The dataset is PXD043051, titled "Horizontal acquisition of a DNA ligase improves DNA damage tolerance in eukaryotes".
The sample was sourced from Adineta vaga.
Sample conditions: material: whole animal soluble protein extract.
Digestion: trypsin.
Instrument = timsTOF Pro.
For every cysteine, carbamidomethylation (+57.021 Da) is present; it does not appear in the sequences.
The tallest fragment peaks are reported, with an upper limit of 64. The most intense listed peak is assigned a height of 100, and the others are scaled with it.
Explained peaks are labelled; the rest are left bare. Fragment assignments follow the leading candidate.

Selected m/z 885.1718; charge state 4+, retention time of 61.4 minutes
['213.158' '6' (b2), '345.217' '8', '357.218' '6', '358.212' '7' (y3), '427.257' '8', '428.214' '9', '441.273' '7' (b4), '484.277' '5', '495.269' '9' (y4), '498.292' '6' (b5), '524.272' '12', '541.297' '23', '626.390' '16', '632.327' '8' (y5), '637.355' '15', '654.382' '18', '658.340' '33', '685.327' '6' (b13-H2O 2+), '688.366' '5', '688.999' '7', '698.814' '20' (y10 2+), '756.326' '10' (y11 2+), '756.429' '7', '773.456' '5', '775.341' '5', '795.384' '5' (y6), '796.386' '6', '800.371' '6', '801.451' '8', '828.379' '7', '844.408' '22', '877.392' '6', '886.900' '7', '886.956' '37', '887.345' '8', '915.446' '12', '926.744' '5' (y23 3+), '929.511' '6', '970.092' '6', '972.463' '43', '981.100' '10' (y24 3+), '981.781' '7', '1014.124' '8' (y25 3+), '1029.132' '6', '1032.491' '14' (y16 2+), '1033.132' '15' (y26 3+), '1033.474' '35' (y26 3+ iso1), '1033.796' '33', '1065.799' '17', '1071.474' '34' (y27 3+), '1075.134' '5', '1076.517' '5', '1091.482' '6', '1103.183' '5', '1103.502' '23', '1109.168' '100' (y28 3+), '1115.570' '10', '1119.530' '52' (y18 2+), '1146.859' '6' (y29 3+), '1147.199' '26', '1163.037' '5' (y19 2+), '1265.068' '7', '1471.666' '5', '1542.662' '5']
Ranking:
  VILDGVYNHSDSSSPLTQIDHDYWYHHNPK	0.99
PTMs: none; Monoisotopic mass: 3536.6385 Da; Bond coverage: 16 of 29; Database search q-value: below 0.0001; Observed mass: 3536.658 Da; Order taken from the database: N8-D11, P15-I19, H21-W24, N28-K30